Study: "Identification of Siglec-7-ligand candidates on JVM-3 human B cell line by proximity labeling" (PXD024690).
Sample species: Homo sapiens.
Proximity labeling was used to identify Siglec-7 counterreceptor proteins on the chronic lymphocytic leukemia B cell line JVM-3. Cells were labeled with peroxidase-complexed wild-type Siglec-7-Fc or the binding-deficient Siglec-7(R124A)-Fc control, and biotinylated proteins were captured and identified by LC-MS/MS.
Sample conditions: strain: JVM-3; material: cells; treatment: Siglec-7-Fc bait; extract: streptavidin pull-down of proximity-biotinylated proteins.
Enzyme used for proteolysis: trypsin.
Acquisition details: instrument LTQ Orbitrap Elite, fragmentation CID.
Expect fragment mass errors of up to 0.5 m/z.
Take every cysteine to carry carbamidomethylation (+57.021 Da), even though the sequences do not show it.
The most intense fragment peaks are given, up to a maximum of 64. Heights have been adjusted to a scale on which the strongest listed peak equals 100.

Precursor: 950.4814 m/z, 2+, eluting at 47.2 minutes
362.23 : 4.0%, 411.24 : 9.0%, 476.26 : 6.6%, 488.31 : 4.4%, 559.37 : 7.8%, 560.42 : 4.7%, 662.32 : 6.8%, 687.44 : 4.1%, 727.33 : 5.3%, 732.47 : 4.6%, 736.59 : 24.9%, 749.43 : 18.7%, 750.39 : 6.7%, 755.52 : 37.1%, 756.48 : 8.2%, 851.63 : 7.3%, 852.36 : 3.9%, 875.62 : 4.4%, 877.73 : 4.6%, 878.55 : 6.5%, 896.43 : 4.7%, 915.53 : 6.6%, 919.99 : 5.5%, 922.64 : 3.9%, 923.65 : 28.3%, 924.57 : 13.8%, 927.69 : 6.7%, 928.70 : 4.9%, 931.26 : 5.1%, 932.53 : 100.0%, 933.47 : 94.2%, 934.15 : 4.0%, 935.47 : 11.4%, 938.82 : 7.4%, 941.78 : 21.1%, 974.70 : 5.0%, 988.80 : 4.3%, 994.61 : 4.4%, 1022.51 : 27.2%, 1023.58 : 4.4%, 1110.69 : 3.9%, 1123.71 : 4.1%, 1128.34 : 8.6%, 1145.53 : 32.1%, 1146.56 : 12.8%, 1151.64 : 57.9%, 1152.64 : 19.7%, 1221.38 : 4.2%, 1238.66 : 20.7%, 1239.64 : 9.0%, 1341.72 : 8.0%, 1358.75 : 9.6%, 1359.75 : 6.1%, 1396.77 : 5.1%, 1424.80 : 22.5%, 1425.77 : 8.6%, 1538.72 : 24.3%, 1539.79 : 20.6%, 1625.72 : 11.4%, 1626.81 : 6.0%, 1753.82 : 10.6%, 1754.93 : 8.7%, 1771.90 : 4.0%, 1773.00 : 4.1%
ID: (fo)-AVTELGRPVAESWNSQK
Match confidence: probable, 85%
Modified residues: formylation on the N-terminus; Chemical formula: C82H130N24O28; Calculated mass: 1898.9486 Da; Error: -0.2 ppm; Bonds covered: 12 of 16; Protein match: HLA class II histocompatibility antigen, DR beta 3 chain (HLA-DRB3, P79483); Protein positions: 78-94; Species: Homo sapiens; Stretches of unproven order: A1-V2, T3-E4, G6-R7, V9-A10
Fragment ions: y3 at 362.23 | b4-H2O at 411.24 | y4 at 476.26 | y5 at 662.32 | y6-NH3 at 732.47 | y13²⁺ at 736.59 | y6 at 749.43 | y6+i at 750.39 | b7 at 755.52 | b7+i at 756.48 | y15²⁺ at 851.63 | b8 at 852.36 | y7 at 878.55 | a9 at 923.65 | y8-NH3 at 932.53 | prec-H2O²⁺ at 941.78 | a10 at 994.61 | b10 at 1022.51 | b10+i at 1023.58 | a11 at 1123.71 | y10 at 1145.53 | y10+i at 1146.56 | b11 at 1151.64 | b11+i at 1152.64 | b12 at 1238.66 | b12+i at 1239.64 | y12-NH3 at 1341.72 | y12 at 1358.75 | y12+i at 1359.75 | a13 at 1396.77 | b13 at 1424.80 | b13+i at 1425.77 | b14 at 1538.72 | b14+i at 1539.79 | b15 at 1625.72 | b15+i at 1626.81 | b16 at 1753.82 | b16+i at 1754.93